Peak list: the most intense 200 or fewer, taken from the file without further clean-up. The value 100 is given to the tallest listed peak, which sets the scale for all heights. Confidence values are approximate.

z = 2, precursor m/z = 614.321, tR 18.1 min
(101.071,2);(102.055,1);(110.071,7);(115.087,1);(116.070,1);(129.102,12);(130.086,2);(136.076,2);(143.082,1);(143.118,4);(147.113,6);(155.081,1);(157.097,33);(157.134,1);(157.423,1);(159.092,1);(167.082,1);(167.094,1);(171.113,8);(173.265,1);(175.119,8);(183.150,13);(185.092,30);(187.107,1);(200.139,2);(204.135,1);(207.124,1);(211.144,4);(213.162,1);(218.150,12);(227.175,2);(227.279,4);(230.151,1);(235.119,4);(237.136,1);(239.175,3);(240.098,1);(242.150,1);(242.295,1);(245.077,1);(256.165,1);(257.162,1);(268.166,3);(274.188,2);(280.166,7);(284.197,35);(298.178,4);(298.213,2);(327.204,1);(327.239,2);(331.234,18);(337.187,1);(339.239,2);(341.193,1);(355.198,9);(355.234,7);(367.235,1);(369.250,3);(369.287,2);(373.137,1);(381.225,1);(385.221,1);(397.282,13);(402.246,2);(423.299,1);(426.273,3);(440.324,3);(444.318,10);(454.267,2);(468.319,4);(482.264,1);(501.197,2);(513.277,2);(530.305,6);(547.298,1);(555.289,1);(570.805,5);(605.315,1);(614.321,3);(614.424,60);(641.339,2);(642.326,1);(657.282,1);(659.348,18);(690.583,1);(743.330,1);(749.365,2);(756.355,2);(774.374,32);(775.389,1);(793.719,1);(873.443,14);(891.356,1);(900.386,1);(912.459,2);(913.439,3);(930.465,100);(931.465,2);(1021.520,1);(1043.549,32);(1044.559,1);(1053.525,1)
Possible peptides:
- SPIGVDEQQVR, 0.99
Modifications: none
Share of listed intensity explained: 60%
Stretches of unproven order: none
Explained peaks: 101.07 -> imm(Q), 102.06 -> imm(E), 143.12 -> int IG-CO, 157.10 -> a2, 167.08 -> b2-H2O, 171.11 -> int IG, 175.12 -> y1, 183.15 -> int PI-CO, 185.09 -> b2, 211.14 -> int PI, 245.08 -> int DE, 257.16 -> y2-NH3, 268.17 -> int PIG, 274.19 -> y2, 280.17 -> b3-H2O, 298.18 -> b3, 327.20 -> a4, 337.19 -> b4-H2O, 355.20 -> b4, 367.24 -> int PIGV, 373.14 -> int DEQ, 385.22 -> y3-NH3, 402.25 -> y3, 426.27 -> a5, 454.27 -> b5, 482.26 -> int PIGVD, 501.20 -> int DEQQ, 513.28 -> y4-NH3, 530.31 -> y4, 570.81 -> y10++, 605.32 -> prec-H2O++, 614.32 -> prec++, 641.34 -> y5-H2O, 642.33 -> y5-NH3, 659.35 -> y5, 774.37 -> y6, 873.44 -> y7, 912.46 -> y8-H2O, 913.44 -> y8-NH3, 930.47 -> y8, 931.47 -> y8 13C, 1043.55 -> y9, 1044.56 -> y9 13C, 1053.53 -> b10

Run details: Digestion of the proteins employed trypsin. The experiment used HCD for fragmentation.